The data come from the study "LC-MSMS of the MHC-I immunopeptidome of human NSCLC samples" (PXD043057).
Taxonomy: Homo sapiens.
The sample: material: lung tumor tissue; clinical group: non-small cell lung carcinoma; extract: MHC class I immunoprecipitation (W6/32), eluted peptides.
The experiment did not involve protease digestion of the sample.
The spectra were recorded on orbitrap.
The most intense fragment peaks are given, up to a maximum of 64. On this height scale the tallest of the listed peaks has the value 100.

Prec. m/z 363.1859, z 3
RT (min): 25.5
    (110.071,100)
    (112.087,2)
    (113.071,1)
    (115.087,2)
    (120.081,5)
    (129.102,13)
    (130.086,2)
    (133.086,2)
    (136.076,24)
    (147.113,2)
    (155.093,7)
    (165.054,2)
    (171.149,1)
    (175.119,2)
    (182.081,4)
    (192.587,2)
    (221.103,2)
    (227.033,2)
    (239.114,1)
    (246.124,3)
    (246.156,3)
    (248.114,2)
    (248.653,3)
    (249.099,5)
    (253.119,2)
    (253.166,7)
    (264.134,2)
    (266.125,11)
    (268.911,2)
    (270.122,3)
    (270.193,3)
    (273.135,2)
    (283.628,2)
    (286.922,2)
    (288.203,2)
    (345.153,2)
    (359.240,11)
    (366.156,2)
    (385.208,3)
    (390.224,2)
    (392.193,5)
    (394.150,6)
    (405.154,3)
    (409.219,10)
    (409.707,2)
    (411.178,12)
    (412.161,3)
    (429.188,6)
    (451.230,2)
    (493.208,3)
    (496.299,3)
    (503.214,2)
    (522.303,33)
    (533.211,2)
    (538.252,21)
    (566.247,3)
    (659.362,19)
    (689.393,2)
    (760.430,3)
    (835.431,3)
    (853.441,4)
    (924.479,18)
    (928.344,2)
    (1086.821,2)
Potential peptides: {"HQYHIRAY": "99%"}
Mods: none
Precursor error: -0.0 ppm
Backbone bonds with an ion: 6 of 7
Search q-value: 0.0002
Taxon: Homo sapiens
Order taken from the database: H1-Q2
Ions assigned: 110.07 imm. H, 112.09 imm. R-NH3, 136.08 imm. Y, 182.08 y1, 248.11 b2-H2O, 249.10 b2-NH3, 253.12 y2, 266.13 b2, 270.19 IR internal, 283.63 b4++, 392.19 y3-NH3, 409.22 y3, 409.71 b6-NH3++, 411.18 b3-H2O, 412.16 b3-NH3, 429.19 b3, 522.30 y4, 538.25 a4, 566.25 b4, 659.36 y5, 835.43 b6